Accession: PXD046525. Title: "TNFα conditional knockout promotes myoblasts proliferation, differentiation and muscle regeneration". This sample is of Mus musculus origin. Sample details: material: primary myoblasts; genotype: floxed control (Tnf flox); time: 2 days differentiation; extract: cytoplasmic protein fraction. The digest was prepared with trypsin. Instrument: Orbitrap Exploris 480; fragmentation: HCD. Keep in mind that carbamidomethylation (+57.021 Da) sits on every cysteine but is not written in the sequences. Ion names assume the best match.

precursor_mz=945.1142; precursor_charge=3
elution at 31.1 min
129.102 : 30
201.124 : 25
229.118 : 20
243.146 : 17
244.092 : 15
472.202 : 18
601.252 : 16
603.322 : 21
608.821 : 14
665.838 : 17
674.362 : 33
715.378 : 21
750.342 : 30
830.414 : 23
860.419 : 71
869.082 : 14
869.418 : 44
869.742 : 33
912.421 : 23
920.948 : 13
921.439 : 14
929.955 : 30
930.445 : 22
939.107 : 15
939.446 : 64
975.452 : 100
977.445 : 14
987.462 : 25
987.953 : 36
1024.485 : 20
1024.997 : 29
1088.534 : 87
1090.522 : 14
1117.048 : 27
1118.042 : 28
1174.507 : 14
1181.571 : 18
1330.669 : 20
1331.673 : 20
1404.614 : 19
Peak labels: y5+ 603.322; y6+ 674.362; y8+ 860.419; y9+ 975.452; y10+ 1088.534; y11++ 608.821; y12+ 1330.669; y12++ 665.838; y13++ 715.378; y15++ 830.414; y18++ 1024.485; y20++ 1117.048; y21++ 1181.571; y23+++ 869.082; b2+ 229.118; b4+ 472.202; b5+ 601.252; b10+ 1174.507; b12+ 1404.614; b16++ 929.955; b17++ 987.462; b16-H2O++ 920.948; b16-NH3++ 921.439; a2+ 201.124; precursor-H2O+++ 939.107; precursor-NH3+++ 939.446; internal NK 243.146; internal EN 244.092; y12+ iso1 1331.673
Proposed peptide: VENEEGKCEVTEVNKLDGEASINNR
Confidence in the match: 99%
Modifications: only the fixed ones
Error: +0.4 ppm
Share of listed intensity explained: 73%
Cleavages seen: 13 of 24
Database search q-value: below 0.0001
Protein's organism: Mus musculus